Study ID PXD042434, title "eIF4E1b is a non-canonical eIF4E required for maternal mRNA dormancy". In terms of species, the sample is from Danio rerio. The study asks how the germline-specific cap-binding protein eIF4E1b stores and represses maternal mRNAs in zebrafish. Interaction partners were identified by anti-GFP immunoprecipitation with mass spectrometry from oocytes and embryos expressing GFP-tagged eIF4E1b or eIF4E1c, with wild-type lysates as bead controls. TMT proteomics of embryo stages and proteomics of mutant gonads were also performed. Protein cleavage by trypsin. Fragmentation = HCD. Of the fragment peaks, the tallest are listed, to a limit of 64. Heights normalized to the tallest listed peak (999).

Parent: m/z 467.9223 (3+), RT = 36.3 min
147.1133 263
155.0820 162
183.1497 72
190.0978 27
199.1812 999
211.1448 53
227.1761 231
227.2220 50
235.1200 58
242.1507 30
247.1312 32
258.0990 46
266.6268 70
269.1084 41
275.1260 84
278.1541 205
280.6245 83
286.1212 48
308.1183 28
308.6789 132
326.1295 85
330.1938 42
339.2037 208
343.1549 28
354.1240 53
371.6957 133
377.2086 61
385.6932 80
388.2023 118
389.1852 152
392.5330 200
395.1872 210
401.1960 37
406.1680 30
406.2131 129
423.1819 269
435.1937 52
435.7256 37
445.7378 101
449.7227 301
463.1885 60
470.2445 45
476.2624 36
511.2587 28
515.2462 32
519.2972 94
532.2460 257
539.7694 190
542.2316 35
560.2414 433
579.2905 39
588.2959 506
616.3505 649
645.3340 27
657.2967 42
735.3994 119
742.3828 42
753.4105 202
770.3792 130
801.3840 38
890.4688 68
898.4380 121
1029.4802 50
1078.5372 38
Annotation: {"y(1)": 147.1133, "y(2)": 278.1541, "y(3)": 406.2131, "y(4)": 519.2972, "y(5)": 616.3505, "y(5)++": 308.6789, "y(6)": 753.4105, "y(6)++": 377.2086, "y(7)": 890.4688, "y(7)++": 445.7378, "y(8)++": 511.2587, "y(9)": 1078.5372, "y(9)++": 539.7694, "y(10)++": 588.2959, "y(10)+++": 392.5330, "b(2)": 227.1761, "y(3)-H2O": 388.2023, "y(3)-NH3": 389.1852, "a(2)": 199.1812, "int. PG": 155.0820, "int. LP-CO": 183.1497, "int. LP": 211.1448, "int. HP": 235.1200, "int. IQ": 242.1507, "int. HH-CO": 247.1312, "int. MH": 269.1084, "int. HH": 275.1260, "int. PGM": 286.1212, "int. GMH": 326.1295, "int. PIQ": 339.2037, "int. MHH": 406.1680, "int. PGMH": 423.1819, "int. GMHH": 463.1885, "int. PIQM": 470.2445, "int. HPIQ": 476.2624, "int. PGMHH": 560.2414, "int. PGMHHP": 657.2967}
Rank 1: ILPGMHHPIQMK
Confidence: firm
PTMs: none; Chemical formula: C63H104N18O14S2; Calculated mass: 1400.7421 Da; Mass error: +2.1 ppm; From protein: CUGBP Elav-like family member 1 (celf1, Q9IBD0)